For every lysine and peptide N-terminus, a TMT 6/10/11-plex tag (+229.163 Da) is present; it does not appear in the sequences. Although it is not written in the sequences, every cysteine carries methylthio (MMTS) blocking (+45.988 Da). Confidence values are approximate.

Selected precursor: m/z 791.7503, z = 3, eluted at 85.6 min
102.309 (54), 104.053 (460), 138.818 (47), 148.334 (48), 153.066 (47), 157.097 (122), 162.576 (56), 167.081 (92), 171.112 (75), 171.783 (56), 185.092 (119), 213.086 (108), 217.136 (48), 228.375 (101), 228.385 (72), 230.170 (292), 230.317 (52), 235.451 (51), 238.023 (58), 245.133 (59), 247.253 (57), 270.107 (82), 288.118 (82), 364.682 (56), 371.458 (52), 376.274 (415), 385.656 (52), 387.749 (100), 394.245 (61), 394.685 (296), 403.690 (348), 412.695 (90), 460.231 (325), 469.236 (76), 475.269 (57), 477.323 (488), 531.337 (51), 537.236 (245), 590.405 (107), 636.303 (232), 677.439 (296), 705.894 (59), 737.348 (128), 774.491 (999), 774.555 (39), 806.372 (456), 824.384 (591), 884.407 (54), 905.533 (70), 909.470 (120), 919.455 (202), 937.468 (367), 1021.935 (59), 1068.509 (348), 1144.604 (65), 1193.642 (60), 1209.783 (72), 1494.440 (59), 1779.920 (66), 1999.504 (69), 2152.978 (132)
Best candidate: ACSVTSLMLGETMPSITK
Certainty: 99%
Elemental formula: C95[13C]8H179N21[15N]2O31S4; Theoretical neutral mass: 2372.2229 Da; Precursor error: +2.6 ppm; Bond coverage: 12 of 17; Protein: Methylmalonate-semialdehyde/malonate-semialdehyde dehydrogenase [acylating], mitochondrial (ALDH6A1, A0A5F9CR73); Precursor neutral mass: 2372.229 Da; Order taken from the database: A1-S3, L9-T12
Explained peaks: 104.053 (immonium M), 157.097 (int PS-CO), 167.081 (int PS-H2O), 171.112 (int LG), 185.092 (int PS), 217.136 (int LM-CO), 230.170 (whole tag), 245.133 (int LM), 270.107 (int GET-H2O), 288.118 (int GET), 376.274 (y1), 387.749 (y5 2+), 477.323 (y2), 537.236 (b3), 590.405 (y3), 636.303 (b4), 677.439 (y4), 737.348 (b5), 774.491 (y5), 806.372 (b6-H2O), 824.384 (b6), 905.533 (y6), 909.470 (a7), 919.455 (b7-H2O), 937.468 (b7), 1068.509 (b8)

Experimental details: Sample source (organism): Oryctolagus cuniculus. Sample conditions: strain: New Zealand White; material: left ventricular myocardium; tmt channels: daunorubicin-treated and saline control, 3 animals each. Digestion protease: trypsin. Mass spectrometer: Q Exactive. Fragmentation method: HCD.